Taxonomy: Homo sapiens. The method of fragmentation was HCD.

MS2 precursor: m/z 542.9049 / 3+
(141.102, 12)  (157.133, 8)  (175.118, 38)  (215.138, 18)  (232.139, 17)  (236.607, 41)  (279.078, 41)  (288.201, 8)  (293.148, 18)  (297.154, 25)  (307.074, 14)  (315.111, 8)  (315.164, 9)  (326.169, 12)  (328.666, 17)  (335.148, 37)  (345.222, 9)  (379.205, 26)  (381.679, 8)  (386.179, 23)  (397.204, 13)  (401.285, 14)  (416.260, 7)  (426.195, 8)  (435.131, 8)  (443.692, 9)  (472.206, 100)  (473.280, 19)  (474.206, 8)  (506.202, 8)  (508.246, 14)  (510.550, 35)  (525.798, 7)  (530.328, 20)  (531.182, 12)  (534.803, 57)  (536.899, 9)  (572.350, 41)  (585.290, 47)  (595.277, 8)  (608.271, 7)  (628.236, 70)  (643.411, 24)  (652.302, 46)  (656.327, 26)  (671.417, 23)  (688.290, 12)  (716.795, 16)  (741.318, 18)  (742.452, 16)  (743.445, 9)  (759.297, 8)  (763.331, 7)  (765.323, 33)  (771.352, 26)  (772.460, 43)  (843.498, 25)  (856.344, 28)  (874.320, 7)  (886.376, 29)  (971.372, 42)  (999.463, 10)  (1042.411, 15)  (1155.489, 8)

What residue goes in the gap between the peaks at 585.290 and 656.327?
The step is 71.037; alanine (A) has residue mass 71.037 and matches it.

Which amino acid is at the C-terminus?
R, arginine.

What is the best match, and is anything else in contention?
PPGC[+57.0215]TDIDDALHC[+57.0215]R
Confidence in the match: almost certain, 99%

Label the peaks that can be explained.
y1 = 175.12; y2 = 335.15; y3 = 472.21; y3^2+ = 236.61; y4 = 585.29; y4^2+ = 293.15; y5 = 656.33; y5^2+ = 328.67; y6 = 771.35; y6^2+ = 386.18; y7 = 886.38; y7^2+ = 443.69; y8 = 999.46; y10^2+ = 608.27; y11^2+ = 688.29; y12^2+ = 716.80; y13^2+ = 765.32; y13^3+ = 510.55; b6 = 628.24; b7 = 741.32; b8 = 856.34; b9 = 971.37; b10 = 1042.41; b11 = 1155.49; precursor-H2O^3+ = 536.90; PGC[+57.0215] internal = 315.11; PGC[+57.0215]TD internal = 531.18